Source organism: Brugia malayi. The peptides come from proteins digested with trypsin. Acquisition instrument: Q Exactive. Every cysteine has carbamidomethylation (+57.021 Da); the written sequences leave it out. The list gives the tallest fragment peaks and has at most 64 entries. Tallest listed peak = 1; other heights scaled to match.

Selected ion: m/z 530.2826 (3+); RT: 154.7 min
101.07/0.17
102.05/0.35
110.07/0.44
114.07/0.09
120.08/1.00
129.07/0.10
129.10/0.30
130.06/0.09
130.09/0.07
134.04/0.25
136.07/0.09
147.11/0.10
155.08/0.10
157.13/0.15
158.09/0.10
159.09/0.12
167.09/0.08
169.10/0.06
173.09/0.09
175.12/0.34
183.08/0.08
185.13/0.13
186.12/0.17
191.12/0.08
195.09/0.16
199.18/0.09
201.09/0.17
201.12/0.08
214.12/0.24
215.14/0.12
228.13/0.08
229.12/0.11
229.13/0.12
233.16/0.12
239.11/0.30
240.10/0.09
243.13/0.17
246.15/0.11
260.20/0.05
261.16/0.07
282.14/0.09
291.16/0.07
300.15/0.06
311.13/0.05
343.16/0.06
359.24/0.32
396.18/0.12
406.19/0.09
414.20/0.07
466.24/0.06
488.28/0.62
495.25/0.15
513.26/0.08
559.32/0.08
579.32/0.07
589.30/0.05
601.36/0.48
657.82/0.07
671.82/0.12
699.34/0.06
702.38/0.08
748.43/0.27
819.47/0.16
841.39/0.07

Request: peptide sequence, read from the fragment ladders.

A precursor at m/z 530.2826 with charge 3+ means a neutral mass of 1587.826 Da.

Stepping through the y ions from the C-terminus, beginning from water plus a proton (19.018):
y1 175.12: +156.10 = R
y2 246.15: +71.03 = A
y3 359.24: +113.09 = L/I
y4 488.28: +129.04 = E
y5 601.36: +113.08 = L/I
y6 748.43: +147.07 = F
y7 819.47: +71.04 = A
How far from the last y ion to MH+? 769.36 = a gap of unknown composition

b series, read from the N-terminus, starting from a proton (1.007):
b2 201.09: +200.08 = tentatively A + E, order unknown
b3 300.15: +99.06 = V
b4 414.20: +114.05 = N
b5 513.26: +99.06 = V
b? 841.39: +328.13 = a gap of unknown composition

The complement of y 819.47 lies 257.11 from b 513.26: tentatively A + W, or E + Q, order unknown

Together the steps give (200.08 Da)VNV(257.11 Da)AFLELAR, with each open stretch written as its mass. L = Leu or Ile.

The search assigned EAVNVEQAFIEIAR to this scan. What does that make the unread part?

EA accounts for the 200.08 gap (calc. 200.080).
EQ accounts for the 257.11 gap (calc. 257.101).
Calculated mass 1587.826 Da; observed 1587.826 Da.

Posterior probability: 0.99
Assigned peaks: 175.12 -> y_1+ | 246.15 -> y_2+ | 359.24 -> y_3+ | 488.28 -> y_4+ | 601.36 -> y_5+ | 748.43 -> y_6+ | 819.47 -> y_7+ | 201.09 -> b_2+ | 300.15 -> b_3+ | 414.20 -> b_4+ | 513.26 -> b_5+ | 841.39 -> b_8+ | 158.09 -> y_1-NH3+ | 229.13 -> y_2-NH3+ | 579.32 -> y_10-H2O++ | 183.08 -> b_2-H2O+ | 282.14 -> b_3-H2O+ | 396.18 -> b_4-H2O+ | 495.25 -> b_5-H2O+ | 102.05 -> a_1+ | 173.09 -> a_2+ | 157.13 -> internal IA-CO | 185.13 -> internal IA | 186.12 -> internal VN-CO | 201.12 -> internal VE-CO | 214.12 -> internal VN | 215.14 -> internal IE-CO | 229.12 -> internal VE | 233.16 -> internal FI-CO | 243.13 -> internal IE | 261.16 -> internal FI | 343.16 -> internal NVE | 101.07 -> Q immonium | 120.08 -> F immonium